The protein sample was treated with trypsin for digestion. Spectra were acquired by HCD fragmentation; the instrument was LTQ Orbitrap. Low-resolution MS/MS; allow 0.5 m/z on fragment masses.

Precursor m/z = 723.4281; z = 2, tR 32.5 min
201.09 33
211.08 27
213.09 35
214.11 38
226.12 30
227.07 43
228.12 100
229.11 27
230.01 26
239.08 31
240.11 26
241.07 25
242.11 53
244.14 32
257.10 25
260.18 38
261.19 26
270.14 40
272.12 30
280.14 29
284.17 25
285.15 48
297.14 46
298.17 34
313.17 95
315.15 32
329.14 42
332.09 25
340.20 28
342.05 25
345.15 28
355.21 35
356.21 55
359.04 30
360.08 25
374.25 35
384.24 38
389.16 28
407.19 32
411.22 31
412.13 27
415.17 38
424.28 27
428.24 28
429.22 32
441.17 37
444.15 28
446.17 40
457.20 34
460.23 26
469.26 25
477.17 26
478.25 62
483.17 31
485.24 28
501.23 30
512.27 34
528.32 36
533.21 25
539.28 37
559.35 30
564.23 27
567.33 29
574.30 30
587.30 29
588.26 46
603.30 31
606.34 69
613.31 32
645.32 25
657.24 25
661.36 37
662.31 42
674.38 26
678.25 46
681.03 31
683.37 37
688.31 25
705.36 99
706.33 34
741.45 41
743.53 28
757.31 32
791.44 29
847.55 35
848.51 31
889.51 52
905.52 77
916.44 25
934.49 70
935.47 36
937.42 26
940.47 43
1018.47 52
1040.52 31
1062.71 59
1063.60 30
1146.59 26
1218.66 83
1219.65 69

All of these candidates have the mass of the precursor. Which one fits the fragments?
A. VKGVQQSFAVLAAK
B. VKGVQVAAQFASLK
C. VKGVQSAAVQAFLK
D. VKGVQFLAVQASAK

C, i.e. VKGVQSAAVQAFLK. The number of matched b and y ions is 10 for A, 11 for B, 18 for C and 9 for D.

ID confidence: 0.99
Fragment annotation:
b2-NH3: 211.08
b2: 228.12
y2-H2O: 242.11
a3: 257.10
y2: 260.18
b3: 285.15
b4: 384.24
y3-H2O or y7(2+): 389.16
y3: 407.19
y8(2+): 424.28
y4-H2O: 460.23
y4: 478.25
b5: 512.27
y5: 606.34
y6-NH3: 688.31
y6: 705.36
y6+i: 706.33
b8: 741.45
y8: 847.55
y9-H2O: 916.44
y9: 934.49
y9+i: 935.47
y10: 1062.71
y10+i: 1063.60
y12: 1218.66
y12+i: 1219.65